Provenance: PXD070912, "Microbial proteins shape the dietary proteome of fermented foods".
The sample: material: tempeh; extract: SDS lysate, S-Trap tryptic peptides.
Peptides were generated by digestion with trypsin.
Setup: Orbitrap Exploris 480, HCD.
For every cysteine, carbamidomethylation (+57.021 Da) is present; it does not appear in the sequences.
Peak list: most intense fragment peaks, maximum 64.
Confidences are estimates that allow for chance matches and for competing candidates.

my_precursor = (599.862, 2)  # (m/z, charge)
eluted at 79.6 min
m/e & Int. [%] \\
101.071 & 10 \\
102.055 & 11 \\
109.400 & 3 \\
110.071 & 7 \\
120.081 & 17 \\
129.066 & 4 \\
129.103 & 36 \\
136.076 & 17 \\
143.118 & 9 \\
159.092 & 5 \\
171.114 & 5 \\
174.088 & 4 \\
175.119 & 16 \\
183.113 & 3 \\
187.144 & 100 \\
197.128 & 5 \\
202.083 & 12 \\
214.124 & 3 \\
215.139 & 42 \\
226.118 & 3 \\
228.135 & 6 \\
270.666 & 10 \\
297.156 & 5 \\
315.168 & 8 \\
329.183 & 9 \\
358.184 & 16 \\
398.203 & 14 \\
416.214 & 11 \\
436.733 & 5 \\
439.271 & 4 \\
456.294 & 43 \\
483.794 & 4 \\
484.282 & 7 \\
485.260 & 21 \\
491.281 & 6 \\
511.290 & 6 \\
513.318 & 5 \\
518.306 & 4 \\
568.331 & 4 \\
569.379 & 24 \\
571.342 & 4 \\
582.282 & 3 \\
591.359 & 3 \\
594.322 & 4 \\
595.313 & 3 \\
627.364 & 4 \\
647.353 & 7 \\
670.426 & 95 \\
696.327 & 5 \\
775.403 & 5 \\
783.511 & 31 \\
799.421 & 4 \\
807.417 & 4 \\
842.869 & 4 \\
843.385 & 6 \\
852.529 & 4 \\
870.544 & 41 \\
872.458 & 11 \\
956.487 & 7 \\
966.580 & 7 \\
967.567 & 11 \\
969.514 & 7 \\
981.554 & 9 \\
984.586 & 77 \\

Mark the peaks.
y1 +R 175.12, y4 +PAL 456.29, y5 +L 569.38, y6 +T 670.43, y7 +L 783.51, y8 +S 870.54, y9 +N 984.59, b2 +TL 215.14, b3 +N 329.18, b4 +S 416.21, y4-NH3 439.27, y8-H2O 852.53, y9-H2O 966.58, y9-NH3 967.57, y9-H2O++ 483.79, y9-NH3++ 484.28, b2-H2O 197.13, b4-H2O 398.20, b5-H2O 511.29, a2 187.14, internal NS-CO 174.09, internal NS 202.08, internal LN 228.14, internal LNS-H2O 297.16, internal LNS 315.17

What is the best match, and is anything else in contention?
TLNSLTLPALR
Confidence: high, 99%